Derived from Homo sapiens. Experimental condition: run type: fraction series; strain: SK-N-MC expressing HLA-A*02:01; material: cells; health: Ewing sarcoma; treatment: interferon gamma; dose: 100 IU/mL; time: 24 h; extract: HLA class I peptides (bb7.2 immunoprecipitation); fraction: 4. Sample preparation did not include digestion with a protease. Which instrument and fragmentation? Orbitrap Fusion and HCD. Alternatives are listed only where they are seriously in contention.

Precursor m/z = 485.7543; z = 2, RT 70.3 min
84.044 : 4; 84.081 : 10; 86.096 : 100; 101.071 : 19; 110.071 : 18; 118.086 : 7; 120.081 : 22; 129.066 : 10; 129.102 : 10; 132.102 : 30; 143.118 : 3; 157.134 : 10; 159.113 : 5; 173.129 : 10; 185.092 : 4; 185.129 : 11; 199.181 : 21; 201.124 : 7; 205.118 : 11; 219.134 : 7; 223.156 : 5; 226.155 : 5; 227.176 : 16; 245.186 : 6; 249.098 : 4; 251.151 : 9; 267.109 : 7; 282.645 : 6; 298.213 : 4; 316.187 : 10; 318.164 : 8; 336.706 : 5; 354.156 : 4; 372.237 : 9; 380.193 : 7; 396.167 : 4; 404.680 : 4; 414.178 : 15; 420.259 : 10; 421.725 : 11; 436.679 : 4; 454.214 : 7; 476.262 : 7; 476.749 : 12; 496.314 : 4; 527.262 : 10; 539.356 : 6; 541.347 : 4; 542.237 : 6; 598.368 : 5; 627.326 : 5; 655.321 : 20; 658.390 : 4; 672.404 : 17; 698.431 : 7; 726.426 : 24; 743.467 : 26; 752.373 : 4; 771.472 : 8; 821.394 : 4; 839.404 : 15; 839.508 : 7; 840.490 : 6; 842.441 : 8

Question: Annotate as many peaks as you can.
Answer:
132.102  y1
219.134  y2
316.187  y3
842.441  y7
421.725  y7 2+
129.066  b2
542.237  b5
655.321  b6
752.373  b7
839.404  b8
201.124  y2-H2O
821.394  b8-H2O
101.071  a2
627.326  a6
476.749  prec-H2O 2+
185.092  internal PS
223.156  internal HL-CO
249.098  internal EH-H2O
251.151  internal HL
267.109  internal EH
380.193  internal EHL
396.167  internal FEH-H2O
414.178  internal FEH
527.262  internal FEHL
84.044  Imm-E-H2O
86.096  Imm-L/I
110.071  Imm-H
120.081  Imm-F

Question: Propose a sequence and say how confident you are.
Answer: GAFEHLPSL 99%